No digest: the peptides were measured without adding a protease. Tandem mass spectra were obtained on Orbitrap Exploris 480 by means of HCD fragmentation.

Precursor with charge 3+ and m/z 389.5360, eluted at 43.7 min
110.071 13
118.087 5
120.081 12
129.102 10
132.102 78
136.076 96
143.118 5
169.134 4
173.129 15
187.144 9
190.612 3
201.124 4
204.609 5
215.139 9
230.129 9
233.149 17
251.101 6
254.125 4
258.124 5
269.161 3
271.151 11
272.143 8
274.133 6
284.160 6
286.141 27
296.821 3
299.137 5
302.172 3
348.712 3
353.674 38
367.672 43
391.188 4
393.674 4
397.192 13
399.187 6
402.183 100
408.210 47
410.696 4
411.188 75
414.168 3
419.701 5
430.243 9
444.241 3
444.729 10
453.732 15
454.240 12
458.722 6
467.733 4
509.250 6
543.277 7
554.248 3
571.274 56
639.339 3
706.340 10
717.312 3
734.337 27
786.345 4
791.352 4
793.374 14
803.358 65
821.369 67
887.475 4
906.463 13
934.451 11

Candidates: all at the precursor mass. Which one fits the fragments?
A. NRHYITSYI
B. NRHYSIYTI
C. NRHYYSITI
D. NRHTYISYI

Answer: C
Count the b and y ions that match: 6 for A, 9 for B, 13 for C and 5 for D.

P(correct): 0.99
Peak labels: 110.07 (Imm-H), 132.10 (y1), 136.08 (Imm-Y), 173.13 (SI-28 internal), 201.12 (SI internal), 204.61 (b3(2+)), 215.14 (y2-18), 233.15 (y2), 251.10 (YS internal), 254.13 (b2-17), 271.15 (b2), 284.16 (SIT-18 internal), 286.14 (b4(2+)), 302.17 (SIT internal), 367.67 (b5(2+)), 391.19 (b3-17), 402.18 (b6-18(2+)), 408.21 (b3), 411.19 (b6(2+)), 414.17 (YYS internal), 458.72 (b7-18(2+)), 467.73 (b7(2+)), 509.25 (b8-18(2+)), 543.28 (a4), 554.25 (b4-17), 571.27 (b4), 706.34 (a5), 717.31 (b5-17), 734.34 (b5), 793.37 (a6), 803.36 (b6-18), 821.37 (b6), 906.46 (a7), 934.45 (b7)